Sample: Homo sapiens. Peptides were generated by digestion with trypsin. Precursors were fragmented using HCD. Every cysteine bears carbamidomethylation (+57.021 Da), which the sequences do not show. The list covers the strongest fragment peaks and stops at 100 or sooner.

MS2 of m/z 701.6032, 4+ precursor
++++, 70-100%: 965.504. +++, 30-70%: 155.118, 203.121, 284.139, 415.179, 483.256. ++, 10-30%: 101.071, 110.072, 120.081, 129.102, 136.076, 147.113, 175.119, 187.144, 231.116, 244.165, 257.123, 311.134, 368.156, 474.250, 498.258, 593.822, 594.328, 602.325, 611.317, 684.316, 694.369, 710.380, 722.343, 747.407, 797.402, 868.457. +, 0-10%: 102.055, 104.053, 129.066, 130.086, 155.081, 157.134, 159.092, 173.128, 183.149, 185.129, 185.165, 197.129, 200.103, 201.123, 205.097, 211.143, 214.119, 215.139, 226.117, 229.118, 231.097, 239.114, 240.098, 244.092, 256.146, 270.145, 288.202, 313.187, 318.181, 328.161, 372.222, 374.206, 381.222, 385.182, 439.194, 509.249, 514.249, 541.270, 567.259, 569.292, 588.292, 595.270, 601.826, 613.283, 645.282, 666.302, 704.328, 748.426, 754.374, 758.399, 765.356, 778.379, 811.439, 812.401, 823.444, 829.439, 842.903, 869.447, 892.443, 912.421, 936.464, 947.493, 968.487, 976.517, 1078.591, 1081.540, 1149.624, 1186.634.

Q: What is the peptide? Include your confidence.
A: {"VMPWMPTALDQQQQALPGTVTEHPK": 0.99}

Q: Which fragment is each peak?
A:
- y9, 965.504
- a2, 203.121
- y9++, 483.256
- int MPW, 415.179
- int PWMPTA, 684.316
- y1-H2O, 129.102
- y5, 611.317
- immonium Q, 101.071
- y9-H2O++, 474.250
- b2, 231.116
- y2, 244.165
- y1, 147.113
- int TEH, 368.156
- y8, 868.457
- int PTALD, 498.258
- y13-H2O++, 694.369
- y6, 710.380
- immonium H, 110.072
- b4, 514.249
- immonium M, 104.053
- y10, 1078.591
- y9-H2O, 947.493
- y3, 381.222
- y11, 1149.624
- int PWMPT, 613.283
- y1-NH3, 130.086
- y7, 811.439
- int QAL, 313.187
- b5, 645.282
- int QQA, 328.161
- immonium W, 159.092
- immonium E, 102.055
- y14-H2O++, 758.399
- int PTA, 270.145
- int QQQ, 385.182